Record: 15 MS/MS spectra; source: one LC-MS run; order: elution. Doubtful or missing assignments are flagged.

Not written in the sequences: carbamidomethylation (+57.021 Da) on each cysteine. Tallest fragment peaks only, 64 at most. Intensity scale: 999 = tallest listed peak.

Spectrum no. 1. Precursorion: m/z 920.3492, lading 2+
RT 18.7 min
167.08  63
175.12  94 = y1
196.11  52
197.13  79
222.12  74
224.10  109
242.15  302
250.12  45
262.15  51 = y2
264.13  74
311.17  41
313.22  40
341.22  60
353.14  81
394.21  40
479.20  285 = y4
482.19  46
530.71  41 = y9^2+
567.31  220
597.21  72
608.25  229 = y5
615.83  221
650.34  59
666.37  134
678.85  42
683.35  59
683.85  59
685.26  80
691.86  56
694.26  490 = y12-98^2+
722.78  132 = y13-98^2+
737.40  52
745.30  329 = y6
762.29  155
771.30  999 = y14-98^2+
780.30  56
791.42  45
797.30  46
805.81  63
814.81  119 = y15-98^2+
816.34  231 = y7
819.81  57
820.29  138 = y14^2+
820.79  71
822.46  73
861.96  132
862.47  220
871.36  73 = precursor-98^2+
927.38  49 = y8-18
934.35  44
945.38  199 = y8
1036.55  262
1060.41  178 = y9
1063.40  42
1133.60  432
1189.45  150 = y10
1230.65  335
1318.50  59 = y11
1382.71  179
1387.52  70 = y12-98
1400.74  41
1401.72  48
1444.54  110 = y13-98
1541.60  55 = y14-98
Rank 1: LSPGS(ph)EEDEAHEGCSR
How sure: 99%
Modified residues: phosphorylation on S5
Calculated monoisotopic mass: 1838.6778 Da
Error: +3.3 ppm

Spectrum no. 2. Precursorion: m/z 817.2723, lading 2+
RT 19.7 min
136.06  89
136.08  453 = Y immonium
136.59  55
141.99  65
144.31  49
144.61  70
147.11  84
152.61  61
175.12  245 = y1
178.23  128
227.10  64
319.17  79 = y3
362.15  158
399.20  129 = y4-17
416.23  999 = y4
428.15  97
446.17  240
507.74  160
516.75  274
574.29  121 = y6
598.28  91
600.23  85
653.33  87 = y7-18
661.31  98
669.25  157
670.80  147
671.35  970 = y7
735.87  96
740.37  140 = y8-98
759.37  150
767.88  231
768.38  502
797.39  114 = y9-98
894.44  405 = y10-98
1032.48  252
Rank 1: SGYS(ph)S(ph)PGS(ph)PGTPGSR
How sure: 55%
Lower-ranked matches: S(ph)GYSS(ph)PGS(ph)PGTPGSR (confidence 15%); SGY(ph)SS(ph)PGS(ph)PGTPGSR (confidence 10%)
These differ only in where the modification sits.

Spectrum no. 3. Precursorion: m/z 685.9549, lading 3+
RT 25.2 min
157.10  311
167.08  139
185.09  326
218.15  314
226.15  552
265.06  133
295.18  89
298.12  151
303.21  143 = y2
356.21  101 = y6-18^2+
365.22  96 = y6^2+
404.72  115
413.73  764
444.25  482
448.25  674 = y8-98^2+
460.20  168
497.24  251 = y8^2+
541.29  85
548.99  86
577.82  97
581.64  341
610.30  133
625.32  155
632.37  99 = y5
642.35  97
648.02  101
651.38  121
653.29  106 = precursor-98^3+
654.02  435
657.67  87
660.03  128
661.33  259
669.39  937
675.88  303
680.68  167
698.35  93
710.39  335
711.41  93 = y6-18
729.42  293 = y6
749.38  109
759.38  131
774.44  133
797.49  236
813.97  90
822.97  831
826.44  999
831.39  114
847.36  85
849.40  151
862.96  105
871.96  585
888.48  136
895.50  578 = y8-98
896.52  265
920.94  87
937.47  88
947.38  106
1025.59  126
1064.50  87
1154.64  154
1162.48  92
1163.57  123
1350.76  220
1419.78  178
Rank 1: T(ph)SSKESS(ph)PVPS(ph)PTLDRK
How sure: 15%
Lower-ranked matches: TS(ph)SKESS(ph)PVPS(ph)PTLDRK (confidence 10%); TSSKES(ph)S(ph)PVPS(ph)PTLDRK (confidence 10%); TSS(ph)KESS(ph)PVPS(ph)PTLDRK (confidence 10%)
These differ only in where the modification sits.

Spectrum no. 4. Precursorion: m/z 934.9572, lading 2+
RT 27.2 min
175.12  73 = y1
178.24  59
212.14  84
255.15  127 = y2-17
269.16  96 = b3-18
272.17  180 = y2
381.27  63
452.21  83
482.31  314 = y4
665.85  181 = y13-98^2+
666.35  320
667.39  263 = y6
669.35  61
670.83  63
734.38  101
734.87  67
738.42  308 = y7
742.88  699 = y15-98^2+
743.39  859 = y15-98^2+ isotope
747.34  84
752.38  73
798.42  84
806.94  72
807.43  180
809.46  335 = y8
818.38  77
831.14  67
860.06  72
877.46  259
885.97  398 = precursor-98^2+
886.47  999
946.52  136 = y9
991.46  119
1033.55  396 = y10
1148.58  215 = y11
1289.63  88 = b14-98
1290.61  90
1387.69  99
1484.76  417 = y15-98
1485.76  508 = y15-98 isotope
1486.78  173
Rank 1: GTKPGS(ph)LDSHAAGQPLPR
How sure: 99%
Modified residues: phosphorylation on S6
Calculated monoisotopic mass: 1867.8942 Da
Error: +3.0 ppm

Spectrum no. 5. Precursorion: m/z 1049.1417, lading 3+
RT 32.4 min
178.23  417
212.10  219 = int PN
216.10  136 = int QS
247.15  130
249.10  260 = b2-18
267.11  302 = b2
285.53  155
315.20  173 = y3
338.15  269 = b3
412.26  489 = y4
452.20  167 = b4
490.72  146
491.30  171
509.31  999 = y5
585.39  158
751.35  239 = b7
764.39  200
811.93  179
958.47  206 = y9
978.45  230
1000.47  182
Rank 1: EHANIDAQSGSQAPNPSTTIS(ph)PGKS(ph)PPPAK picked at isotope +1
How sure: 40%
Lower-ranked matches: EHANIDAQS(ph)GSQAPNPSTTISPGKS(ph)PPPAK picked at isotope +1 (confidence 10%); EHANIDAQSGS(ph)QAPNPSTTISPGKS(ph)PPPAK picked at isotope +1 (confidence 5%); EHANIDAQSGSQAPNPS(ph)TTISPGKS(ph)PPPAK picked at isotope +1 (confidence 5%)
These differ only in where the modification sits.

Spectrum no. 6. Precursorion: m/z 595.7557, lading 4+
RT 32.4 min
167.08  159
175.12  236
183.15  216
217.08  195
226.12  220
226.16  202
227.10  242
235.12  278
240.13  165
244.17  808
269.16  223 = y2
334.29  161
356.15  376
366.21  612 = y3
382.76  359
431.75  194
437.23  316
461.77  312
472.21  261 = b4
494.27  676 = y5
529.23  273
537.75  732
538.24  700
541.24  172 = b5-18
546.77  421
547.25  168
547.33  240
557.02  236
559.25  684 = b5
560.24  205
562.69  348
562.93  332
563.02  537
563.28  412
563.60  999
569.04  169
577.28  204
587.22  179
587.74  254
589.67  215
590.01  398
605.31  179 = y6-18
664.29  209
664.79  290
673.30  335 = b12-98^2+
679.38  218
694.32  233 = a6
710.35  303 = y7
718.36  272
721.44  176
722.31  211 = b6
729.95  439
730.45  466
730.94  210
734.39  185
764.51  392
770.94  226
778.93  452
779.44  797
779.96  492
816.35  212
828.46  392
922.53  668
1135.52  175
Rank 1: RAEDSYT(ph)SQHTSPESEGAPHL picked at isotope +1
How sure: 50%
Lower-ranked matches: RAEDSYTS(ph)QHTSPESEGAPHL picked at isotope +1 (confidence 25%); RAEDSYTSQHTS(ph)PESEGAPHL picked at isotope +1 (confidence 5%)
These differ only in where the modification sits.

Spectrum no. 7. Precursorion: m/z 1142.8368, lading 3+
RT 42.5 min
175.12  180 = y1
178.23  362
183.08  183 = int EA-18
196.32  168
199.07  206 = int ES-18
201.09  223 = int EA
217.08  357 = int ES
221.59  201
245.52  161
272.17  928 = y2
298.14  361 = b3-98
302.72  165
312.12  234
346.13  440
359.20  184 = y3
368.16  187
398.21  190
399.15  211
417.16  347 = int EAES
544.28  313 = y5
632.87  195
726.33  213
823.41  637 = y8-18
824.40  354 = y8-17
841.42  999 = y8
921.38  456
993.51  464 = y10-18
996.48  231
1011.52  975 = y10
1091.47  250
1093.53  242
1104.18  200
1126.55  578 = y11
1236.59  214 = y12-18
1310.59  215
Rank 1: VS(ph)EEAESQQWDTSKGDQVSQN(deam)GLPAEQGSPR picked at isotope +1
How sure: 80%
Lower-ranked matches: VSEEAESQQWDTSKGDQVS(ph)QNGLPAEQGSPR picked at isotope +2 (confidence 5%)

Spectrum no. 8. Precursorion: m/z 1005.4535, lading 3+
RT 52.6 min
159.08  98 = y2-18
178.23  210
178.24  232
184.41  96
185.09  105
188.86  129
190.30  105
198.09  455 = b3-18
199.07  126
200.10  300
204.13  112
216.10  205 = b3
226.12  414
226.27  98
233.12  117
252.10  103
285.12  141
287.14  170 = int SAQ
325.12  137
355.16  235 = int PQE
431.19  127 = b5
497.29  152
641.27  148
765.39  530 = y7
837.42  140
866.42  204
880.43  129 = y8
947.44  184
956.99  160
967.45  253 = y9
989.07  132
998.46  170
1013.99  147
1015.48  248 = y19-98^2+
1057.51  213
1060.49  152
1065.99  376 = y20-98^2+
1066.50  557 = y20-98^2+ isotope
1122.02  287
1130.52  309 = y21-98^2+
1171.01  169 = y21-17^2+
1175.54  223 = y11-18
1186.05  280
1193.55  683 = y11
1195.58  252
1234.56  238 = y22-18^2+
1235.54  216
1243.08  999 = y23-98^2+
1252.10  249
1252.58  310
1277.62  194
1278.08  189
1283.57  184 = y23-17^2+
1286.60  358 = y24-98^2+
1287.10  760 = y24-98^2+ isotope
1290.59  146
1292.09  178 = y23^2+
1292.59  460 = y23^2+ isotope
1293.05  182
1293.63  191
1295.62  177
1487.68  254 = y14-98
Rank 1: GSAQSPQETGEISRPQS(ph)PESDRDIFGAS picked at isotope +1
How sure: 85%
Lower-ranked matches: GSAQSPQETGEIS(ph)RPQSPESDRDIFGAS picked at isotope +1 (confidence 5%)
These differ only in where the modification sits.
Modified residues: phosphorylation on S17
Calculated monoisotopic mass: 3012.3098 Da

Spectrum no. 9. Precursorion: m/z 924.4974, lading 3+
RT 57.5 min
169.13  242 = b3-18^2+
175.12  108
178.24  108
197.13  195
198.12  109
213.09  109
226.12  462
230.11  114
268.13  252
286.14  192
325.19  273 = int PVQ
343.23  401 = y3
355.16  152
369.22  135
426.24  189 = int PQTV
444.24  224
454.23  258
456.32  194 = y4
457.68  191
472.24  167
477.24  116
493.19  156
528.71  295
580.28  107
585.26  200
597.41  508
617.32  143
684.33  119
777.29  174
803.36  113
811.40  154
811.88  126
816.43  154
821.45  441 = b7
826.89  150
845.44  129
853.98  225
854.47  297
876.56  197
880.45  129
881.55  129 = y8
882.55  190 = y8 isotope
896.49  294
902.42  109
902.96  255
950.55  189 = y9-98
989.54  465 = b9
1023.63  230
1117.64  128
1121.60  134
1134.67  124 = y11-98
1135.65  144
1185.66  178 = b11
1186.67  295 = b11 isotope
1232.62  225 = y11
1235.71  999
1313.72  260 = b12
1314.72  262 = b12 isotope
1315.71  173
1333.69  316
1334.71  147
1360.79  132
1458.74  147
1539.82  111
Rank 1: KLLEHAEPAPVQPQPSS(ph)PQTVLPVK picked at isotope +1
How sure: 60%
Lower-ranked matches: KLLEHAEPAPVQPQ(deam)PSS(ph)PQTVLPVK (confidence 20%); KLLEHAEPAPVQPQPS(ph)SPQTVLPVK picked at isotope +1 (confidence 5%)

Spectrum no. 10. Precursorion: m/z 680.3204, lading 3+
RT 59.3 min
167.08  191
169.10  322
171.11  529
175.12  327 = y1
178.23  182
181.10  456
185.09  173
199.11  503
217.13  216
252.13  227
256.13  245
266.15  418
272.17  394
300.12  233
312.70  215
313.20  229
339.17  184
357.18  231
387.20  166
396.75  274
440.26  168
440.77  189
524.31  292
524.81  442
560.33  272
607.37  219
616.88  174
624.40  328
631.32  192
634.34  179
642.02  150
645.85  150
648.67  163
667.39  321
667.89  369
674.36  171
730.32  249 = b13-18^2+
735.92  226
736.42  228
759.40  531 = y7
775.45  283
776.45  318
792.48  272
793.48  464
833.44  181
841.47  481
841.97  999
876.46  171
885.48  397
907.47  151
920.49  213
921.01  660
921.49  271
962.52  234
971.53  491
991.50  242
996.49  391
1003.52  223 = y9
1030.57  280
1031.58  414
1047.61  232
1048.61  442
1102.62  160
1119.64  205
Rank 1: FHALSS(ph)PQSPFPTTPTSR picked at isotope +1
How sure: 15%
Lower-ranked matches: FHALSSPQS(ph)PFPTTPTSR picked at isotope +1 (confidence 15%); FHALS(ph)SPQSPFPTTPTSR picked at isotope +1 (confidence 5%)
These differ only in where the modification sits.

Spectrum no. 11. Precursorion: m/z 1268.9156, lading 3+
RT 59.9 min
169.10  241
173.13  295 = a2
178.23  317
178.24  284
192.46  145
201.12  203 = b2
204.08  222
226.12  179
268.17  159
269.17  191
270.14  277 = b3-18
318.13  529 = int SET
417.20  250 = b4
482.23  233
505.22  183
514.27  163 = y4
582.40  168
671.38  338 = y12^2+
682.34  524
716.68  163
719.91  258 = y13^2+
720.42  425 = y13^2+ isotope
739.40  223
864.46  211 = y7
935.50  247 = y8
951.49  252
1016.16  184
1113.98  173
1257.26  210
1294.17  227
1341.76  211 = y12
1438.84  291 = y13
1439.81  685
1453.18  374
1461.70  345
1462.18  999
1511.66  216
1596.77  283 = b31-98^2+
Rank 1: TVSETPAVPPVSEDEDDDDDAT(ph)PPPVIAPRPEHTK picked at isotope +1
How sure: 25%
Lower-ranked matches: TVSETPAVPPVS(ph)EDEDDDDDATPPPVIAPRPEHTK picked at isotope +1 (confidence 20%); TVSET(ph)PAVPPVSEDEDDDDDATPPPVIAPRPEHTK picked at isotope +1 (confidence 10%)
These differ only in where the modification sits.

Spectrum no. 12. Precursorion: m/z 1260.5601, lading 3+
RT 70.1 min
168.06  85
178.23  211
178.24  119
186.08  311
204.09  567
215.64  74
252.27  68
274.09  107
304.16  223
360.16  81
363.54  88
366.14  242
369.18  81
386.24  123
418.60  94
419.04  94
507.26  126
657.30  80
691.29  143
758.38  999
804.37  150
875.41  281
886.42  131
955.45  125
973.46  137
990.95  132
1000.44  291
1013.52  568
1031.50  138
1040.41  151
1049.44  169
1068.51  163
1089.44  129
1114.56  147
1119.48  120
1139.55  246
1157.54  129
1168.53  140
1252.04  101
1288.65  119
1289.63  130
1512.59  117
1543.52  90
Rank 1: unidentified

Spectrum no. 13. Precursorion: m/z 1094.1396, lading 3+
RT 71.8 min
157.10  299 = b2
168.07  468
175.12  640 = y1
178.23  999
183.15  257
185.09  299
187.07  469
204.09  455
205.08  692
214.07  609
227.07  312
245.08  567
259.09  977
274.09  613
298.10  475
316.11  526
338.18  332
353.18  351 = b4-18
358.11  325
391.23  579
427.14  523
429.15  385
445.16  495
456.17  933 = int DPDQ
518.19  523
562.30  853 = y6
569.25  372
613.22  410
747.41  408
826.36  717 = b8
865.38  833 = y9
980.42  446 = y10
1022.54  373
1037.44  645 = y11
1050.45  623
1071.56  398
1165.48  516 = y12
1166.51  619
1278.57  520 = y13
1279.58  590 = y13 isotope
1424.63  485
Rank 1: VGVDPDQDPPPNNDS(ph)FQVLQGDGMDSVGGSR picked at isotope +1
How sure: 85%
Modified residues: phosphorylation on S15
Calculated monoisotopic mass: 3278.3823 Da
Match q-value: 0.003

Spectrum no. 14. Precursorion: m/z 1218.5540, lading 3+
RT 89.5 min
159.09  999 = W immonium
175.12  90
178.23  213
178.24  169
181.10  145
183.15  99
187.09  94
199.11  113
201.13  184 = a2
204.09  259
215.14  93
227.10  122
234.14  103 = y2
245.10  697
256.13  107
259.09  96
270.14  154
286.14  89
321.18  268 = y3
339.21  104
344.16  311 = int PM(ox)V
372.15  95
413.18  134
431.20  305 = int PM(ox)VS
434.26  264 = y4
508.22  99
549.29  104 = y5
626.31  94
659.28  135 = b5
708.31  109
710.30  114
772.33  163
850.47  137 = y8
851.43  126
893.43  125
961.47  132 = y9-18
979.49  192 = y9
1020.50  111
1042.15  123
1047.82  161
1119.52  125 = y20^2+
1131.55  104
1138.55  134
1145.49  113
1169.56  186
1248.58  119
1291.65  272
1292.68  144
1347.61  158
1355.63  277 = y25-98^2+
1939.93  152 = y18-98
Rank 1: DLWPM(ox)VSPEDTQSLSFSEES(ph)PSKETSLDISSK picked at isotope +1
How sure: 40%
Lower-ranked matches: DLWPM(ox)VSPEDTQSLSFSEESPS(ph)KETSLDISSK picked at isotope +1 (confidence 10%); DLWPM(ox)VSPEDTQSLSFS(ph)EESPSKETSLDISSK picked at isotope +1 (confidence 10%); DLWPM(ox)VSPEDTQSLS(ph)FSEESPSKETSLDISSK picked at isotope +1 (confidence 5%)
These differ only in where the modification sits.

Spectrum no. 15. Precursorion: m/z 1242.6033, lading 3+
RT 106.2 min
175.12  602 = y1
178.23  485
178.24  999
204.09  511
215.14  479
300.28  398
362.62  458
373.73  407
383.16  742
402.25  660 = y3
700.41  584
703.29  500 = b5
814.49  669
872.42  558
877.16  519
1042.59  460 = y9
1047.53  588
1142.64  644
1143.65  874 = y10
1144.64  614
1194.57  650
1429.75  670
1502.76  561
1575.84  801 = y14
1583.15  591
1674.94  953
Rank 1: EIYCHMTCATDTNNIQVVFDAVTDIIIAN(deam)NLR
How sure: 45%

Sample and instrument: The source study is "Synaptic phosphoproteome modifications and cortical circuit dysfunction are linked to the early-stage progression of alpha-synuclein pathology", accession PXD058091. The sample derives from Mus musculus. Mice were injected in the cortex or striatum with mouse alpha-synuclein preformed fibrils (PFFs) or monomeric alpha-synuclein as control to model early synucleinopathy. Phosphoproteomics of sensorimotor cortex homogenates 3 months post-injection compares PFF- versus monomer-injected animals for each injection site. Cortex homogenized in ammonium bicarbonate with inhibitors, acetone precipitated, reduced/alkylated (iodoethanol), barocycler trypsin digestion, C18 desalting, PolyMAC phosphopeptide enrichment; nanoLC C18 160-min gradient, Orbitrap Fusion Lumos DDA HCD. Sample conditions: strain: C57; material: sensorimotor cortex homogenate; treatment: monomeric alpha-synuclein (control); time: 3 months post-injection; extract: phosphopeptide enrichment (PolyMAC). Protease used: trypsin. Mass spectrometer: Orbitrap Fusion Lumos. Fragmentation method: HCD.